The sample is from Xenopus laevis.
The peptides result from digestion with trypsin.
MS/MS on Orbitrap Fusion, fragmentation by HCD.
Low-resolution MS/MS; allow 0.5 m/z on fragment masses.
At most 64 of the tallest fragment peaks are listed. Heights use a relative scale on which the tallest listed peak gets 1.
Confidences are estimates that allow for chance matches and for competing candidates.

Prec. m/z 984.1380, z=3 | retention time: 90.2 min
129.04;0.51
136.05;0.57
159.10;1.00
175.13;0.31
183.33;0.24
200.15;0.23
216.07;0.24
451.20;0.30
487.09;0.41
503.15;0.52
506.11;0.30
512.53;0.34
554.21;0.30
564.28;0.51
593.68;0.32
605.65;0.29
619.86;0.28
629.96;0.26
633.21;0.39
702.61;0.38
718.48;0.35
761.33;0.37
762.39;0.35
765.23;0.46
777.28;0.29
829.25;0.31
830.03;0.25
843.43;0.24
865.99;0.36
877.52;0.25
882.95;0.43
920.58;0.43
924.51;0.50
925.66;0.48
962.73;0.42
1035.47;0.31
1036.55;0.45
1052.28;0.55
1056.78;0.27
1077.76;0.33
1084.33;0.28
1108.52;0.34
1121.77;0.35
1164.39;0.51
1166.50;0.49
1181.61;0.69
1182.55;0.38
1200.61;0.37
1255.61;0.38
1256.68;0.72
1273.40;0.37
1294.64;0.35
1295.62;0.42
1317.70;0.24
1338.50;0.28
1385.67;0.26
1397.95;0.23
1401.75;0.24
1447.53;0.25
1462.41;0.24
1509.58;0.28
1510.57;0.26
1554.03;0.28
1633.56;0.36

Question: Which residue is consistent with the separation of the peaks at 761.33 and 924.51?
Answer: The residue matching the gap of 163.18 is tyrosine (Y), residue mass 163.06.

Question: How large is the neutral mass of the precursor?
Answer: 2949.392 Da; that is (m/z − 1.00728) times 3.

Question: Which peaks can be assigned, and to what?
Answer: y1 = 175.13 | y4 = 503.15 | y6 = 761.33 | y7 = 924.51 | y8 = 1052.28 | y9 = 1181.61 | y10 = 1294.64 | y12 = 1509.58 | b11 = 1108.52 | b12 = 1255.61 | b14 2+ = 765.23 | b15 2+ = 829.25 | b5-H2O = 451.20 | b6-H2O = 564.28 | immonium Y = 136.05 | y9 isotope = 1182.55 | y12 isotope = 1510.57

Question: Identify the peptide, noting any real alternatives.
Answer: TGRPGIEPNEGFWSQLEQYEESLQR - 99%